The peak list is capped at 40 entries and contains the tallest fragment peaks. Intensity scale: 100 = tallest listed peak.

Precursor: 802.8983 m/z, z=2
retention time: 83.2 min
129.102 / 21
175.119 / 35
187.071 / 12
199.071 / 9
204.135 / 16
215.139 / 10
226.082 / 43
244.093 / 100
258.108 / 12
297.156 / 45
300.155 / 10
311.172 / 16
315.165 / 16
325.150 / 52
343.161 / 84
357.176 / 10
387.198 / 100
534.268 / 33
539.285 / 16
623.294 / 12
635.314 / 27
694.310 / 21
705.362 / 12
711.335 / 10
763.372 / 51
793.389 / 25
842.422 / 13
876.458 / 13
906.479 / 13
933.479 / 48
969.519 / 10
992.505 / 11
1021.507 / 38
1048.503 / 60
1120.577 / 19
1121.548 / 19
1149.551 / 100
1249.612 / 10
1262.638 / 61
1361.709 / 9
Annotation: y1 at 175.119, y3 at 387.198, y4 at 534.268, y5 at 635.314, y6 at 763.372, y7 at 876.458, y8 at 933.479, y9 at 1048.503, y10 at 1149.551, y11 at 1262.638, y12 at 1361.709, b2 at 244.093, b3 at 343.161, b8 at 842.422, b2-H2O at 226.082, b3-H2O at 325.150, b5-H2O at 539.285, b7-H2O at 711.335, a3 at 315.165, internal-LT at 215.139
Leading candidate: ENVLTDGIQTFPDR
Assignment confidence: 0.99
Also possible: -
PTMs: none | Theoretical neutral mass: 1603.7842 Da | Explained intensity: 72% | Taxon: Escherichia coli | Observed mass: 1603.782 Da | Order not fixed by the main ion series: E1-N2, P12-D13
Looks chimeric with: DALGQVDIVANYNGR [z=2] - b2 at 187.071, b3 at 300.155, b4 at 357.176, y5 at 623.294, y7 at 793.389, y8 at 906.479, y9 at 1021.507, y10 at 1120.577

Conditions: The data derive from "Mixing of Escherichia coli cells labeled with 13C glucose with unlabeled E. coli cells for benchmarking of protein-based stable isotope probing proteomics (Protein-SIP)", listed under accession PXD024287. The sample derives from Escherichia coli. SDT lysis at 95 °C, FASP tryptic digestion; 400 ng peptides on a C18 precolumn and 50 cm PepMap C18 EASY-Spray column, 140 min gradient, Q Exactive Plus, MS1 resolution 70,000. Proteins were cut into peptides with trypsin. These are HCD spectra acquired on Q Exactive Plus.